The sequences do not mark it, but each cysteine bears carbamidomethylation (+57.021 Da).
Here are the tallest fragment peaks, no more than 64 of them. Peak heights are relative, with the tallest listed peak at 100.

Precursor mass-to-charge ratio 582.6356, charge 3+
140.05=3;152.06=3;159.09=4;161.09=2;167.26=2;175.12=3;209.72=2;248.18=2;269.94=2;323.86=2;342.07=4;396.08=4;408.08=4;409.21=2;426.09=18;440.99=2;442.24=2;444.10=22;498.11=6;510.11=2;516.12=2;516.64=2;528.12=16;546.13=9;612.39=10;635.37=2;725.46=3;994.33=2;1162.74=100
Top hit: RDAVQTSFNDPLNLR
Probability: 0.60
Peak labels: 175.12: y1 +R | 612.39: y5 | 442.24: b4

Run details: Source organism: Caenorhabditis elegans. RNA pulldown study to find proteins that read 5-methylcytosine (m5C) and its oxidised derivatives (hm5C, hm5Cm, f5C) in C. elegans. Biotinylated RNA baits carrying modified cytosines in single-strand, double-strand and loop contexts were incubated with whole-worm lysates from gravid adults, with beads-only and unmodified-C baits as controls, in biological triplicate. Protein digestion was performed with trypsin. Instrument used: Q Exactive. Fragment peaks have been charge-reduced to 1+ wherever their charge could be determined.